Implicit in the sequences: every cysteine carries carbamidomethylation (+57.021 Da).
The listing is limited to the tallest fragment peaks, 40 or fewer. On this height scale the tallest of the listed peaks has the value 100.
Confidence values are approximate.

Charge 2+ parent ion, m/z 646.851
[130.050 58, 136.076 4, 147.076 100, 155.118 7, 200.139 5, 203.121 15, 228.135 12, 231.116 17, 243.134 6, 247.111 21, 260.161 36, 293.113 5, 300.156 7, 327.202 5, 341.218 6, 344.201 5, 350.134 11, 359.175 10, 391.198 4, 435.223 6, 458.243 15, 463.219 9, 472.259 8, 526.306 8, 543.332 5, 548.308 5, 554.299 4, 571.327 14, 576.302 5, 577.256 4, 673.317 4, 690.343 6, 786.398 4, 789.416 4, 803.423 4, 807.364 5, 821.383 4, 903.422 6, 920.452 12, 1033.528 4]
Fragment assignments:
y1-NH3: 130.050
imm Y: 136.076
y1: 147.076
int. IN-CO: 200.139
a2: 203.121
int. IN: 228.135
b2: 231.116
y2-NH3: 243.134
y2: 260.161
int. YE: 293.113
int. EGL: 300.156
int. INI: 341.218
b3: 344.201
int. YEG: 350.134
int. MIN: 359.175
int. NIY: 391.198
b4: 458.243
int. IYEG: 463.219
int. MINI: 472.259
a5: 543.332
b5-NH3: 554.299
b5: 571.327
b8-NH3: 903.422
b8: 920.452
Top hit: VMINIYEGLLQ - 99%
Modified residues: none | Chemical formula: C59H97N13O17S | Calculated mass: 1291.6846 Da | Cleavages seen: 7 of 10 | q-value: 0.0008 | Neutral mass: 1291.687 Da | Termini: one end was not made by the enzyme | Order not shown by the fragments: V1-M2, Y6-G8

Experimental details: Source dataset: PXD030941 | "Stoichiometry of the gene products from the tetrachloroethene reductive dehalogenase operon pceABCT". enzyme=trypsin. Acquisition instrument: Orbitrap Exploris 480.